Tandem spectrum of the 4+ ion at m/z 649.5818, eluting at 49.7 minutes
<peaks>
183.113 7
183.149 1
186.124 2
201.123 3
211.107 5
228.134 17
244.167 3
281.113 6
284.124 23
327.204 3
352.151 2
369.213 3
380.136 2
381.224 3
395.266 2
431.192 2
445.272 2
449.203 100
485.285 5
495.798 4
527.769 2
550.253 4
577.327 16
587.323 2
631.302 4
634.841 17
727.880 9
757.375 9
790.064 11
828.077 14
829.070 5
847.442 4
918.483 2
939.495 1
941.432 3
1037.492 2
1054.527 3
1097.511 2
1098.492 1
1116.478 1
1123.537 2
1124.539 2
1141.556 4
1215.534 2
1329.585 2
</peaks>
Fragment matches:
m/z 211.107: b2-NH3
m/z 228.134: b2
m/z 327.204: b3
m/z 381.224: y6^2+
m/z 445.272: y7^2+
m/z 495.798: y8^2+
m/z 527.769: b9^2+
m/z 577.327: y9^2+
m/z 634.841: y10^2+
m/z 727.880: y11^2+
m/z 790.064: y19^3+
m/z 828.077: y20^3+
m/z 939.495: b8
m/z 1037.492: b9-NH3
m/z 1054.527: b9
m/z 1124.539: b10-NH3
m/z 1141.556: b10
Shortlist:
* LNVIRNDNDSWDYTKPYLGRR (secure, 99%)
Chemical formula: C114H175N35O35
Monoisotopic mass: 2594.2990 Da
Explained intensity: 36%
Bonds covered: 11 of 20
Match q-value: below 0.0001
Taxon: Mus musculus
Neutral mass: 2594.298 Da

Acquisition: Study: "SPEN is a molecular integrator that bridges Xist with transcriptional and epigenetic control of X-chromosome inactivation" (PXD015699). Organism: Mus musculus. Sample conditions: material: nuclear extract; extract: GFP-trap immunoprecipitate. The protein sample was treated with trypsin for digestion. Fragmentation: HCD; instrument: Q Exactive HF-X.